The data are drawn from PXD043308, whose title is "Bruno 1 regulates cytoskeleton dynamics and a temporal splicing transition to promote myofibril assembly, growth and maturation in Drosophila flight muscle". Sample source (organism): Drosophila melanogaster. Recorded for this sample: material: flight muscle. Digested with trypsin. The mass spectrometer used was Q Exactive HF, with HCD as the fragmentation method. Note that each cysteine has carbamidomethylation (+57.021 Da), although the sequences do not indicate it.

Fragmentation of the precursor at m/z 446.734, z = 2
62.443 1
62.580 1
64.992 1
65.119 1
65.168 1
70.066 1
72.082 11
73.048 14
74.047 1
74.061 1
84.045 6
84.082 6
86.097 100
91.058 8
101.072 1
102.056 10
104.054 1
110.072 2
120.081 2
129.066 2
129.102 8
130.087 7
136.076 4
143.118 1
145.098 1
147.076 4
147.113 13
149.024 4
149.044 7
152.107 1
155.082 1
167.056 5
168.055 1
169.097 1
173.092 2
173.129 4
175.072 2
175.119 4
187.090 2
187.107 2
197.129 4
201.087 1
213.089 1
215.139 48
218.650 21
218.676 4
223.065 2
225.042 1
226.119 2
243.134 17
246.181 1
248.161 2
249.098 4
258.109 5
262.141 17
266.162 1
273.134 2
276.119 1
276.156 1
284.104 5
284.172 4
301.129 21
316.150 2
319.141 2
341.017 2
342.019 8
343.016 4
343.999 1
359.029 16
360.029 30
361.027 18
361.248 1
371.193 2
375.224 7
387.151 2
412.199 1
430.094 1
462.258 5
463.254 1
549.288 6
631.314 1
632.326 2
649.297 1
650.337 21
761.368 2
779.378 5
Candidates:
#1 LETSSIDK (confidence 99%)
Mods: none; Molecular formula: C37H65N9O16; Calculated monoisotopic mass: 891.4549 Da; Intensity explained: 53%; Bonds covered: 7 of 7; Protein: Glutamine synthetase 1, mitochondrial (Gs1, P20477); Location: 340-347; Protein's organism: Drosophila melanogaster; Precursor neutral mass: 891.453 Da
What each peak is:
Imm-L/I: 86.097
a2: 215.139
y6: 650.337
b2: 243.134
y2: 262.141
y1: 147.113
Imm-E: 102.056
y1-H2O: 129.102
y1-NH3: 130.087
y3: 375.224
Imm-K-NH3: 84.082
y5: 549.288
Imm-E-H2O: 84.045
internal TSS-H2O: 258.109
y7: 779.378
y4: 462.258
internal SS-CO: 147.076
internal SS: 175.072
y7-H2O: 761.368
internal SID: 316.150
y6-H2O: 632.326
Imm-T: 74.061
internal TSS: 276.119